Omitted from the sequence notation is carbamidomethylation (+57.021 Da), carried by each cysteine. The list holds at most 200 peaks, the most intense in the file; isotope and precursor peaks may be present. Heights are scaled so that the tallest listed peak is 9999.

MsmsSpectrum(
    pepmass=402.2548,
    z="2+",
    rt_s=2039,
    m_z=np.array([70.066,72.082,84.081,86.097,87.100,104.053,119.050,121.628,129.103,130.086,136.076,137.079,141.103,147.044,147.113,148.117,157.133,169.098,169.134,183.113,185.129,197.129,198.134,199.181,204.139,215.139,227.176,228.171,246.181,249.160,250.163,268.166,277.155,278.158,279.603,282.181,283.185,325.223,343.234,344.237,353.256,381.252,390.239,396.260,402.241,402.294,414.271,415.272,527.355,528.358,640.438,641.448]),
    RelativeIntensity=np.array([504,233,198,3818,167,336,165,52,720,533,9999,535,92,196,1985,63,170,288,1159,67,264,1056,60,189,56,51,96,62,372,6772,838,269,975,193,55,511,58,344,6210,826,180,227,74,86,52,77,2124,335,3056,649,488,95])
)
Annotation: imm Y = 136.08 | a2 = 249.16 | y3 = 343.23 | imm L/I = 86.10 | y5 = 527.36 | y4 = 414.27 | y1 = 147.11 | internal PV-CO = 169.13 | internal PV = 197.13 | b2 = 277.16 | a2 isotope = 250.16 | y3 isotope = 344.24 | y1-H2O = 129.10 | y5 isotope = 528.36 | imm Y isotope = 137.08 | y1-NH3 = 130.09 | internal IAP = 282.18 | imm P = 70.07 | y6 = 640.44 | y2 = 246.18 | y3-H2O = 325.22 | y4 isotope = 415.27 | internal AP = 169.10 | internal APV = 268.17 | internal IA = 185.13 | imm V = 72.08 | internal IAPV = 381.25 | imm K-NH3 = 84.08 | b2 isotope = 278.16 | internal II-CO = 199.18 | internal IA-CO = 157.13 | imm L/I isotope = 87.10 | internal II = 227.18 | internal AP-CO = 141.10 | y4-H2O = 396.26 | b3 = 390.24 | y1 isotope = 148.12 | y2-H2O = 228.17 | internal PV isotope = 198.13 | internal IAP isotope = 283.19
Best candidate: YIIAPVK (confidence 0.99)
Modified residues: none; Monoisotopic mass: 802.4953 Da; Protein match: Large ribosomal subunit protein uL2 (rplB, Q0RRR8); Residues: 103-109; Stretches of unproven order: none

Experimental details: Species: Frankia alni ACN14a. Protease for the digest: trypsin. Note that the instrument was Q Exactive.